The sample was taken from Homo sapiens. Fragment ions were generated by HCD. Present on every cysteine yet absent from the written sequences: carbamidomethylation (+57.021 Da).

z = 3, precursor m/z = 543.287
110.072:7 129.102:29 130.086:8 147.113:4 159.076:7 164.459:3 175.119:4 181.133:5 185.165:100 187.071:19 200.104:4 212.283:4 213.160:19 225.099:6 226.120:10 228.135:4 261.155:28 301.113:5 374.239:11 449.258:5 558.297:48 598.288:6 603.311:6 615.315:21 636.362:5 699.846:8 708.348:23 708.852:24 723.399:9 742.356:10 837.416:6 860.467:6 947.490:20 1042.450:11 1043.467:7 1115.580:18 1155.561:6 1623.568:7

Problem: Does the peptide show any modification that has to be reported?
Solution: No.

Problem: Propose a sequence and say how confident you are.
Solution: {"LVGENPASHSYVLNK": "firm"}

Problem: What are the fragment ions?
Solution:
| m/z | ion |
|---|---|
| 110.072 | H immonium |
| 129.102 | y1-H2O |
| 130.086 | y1-NH3 |
| 147.113 | y1 |
| 159.076 | int AS |
| 185.165 | a2 |
| 187.071 | int GE |
| 213.160 | b2 |
| 225.099 | int SH |
| 228.135 | int LN |
| 261.155 | y2 |
| 301.113 | int GEN |
| 374.239 | y3 |
| 558.297 | y10(2+) |
| 615.315 | y11(2+) |
| 636.362 | y5 |
| 699.846 | y13-NH3(2+) |
| 708.348 | y13(2+) |
| 708.852 | y13(2+) M+1 |
| 723.399 | y6 |
| 860.467 | y7 |
| 947.490 | y8 |
| 1115.580 | y10 |

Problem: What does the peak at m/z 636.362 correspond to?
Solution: The identity of the m/z 636.362 peak is y5: the last 5 residues (YVLNK), charge 1+.

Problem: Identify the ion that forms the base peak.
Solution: mz=185.165; ion=a2; description=the first 2 residues (LV), charge 1+, minus CO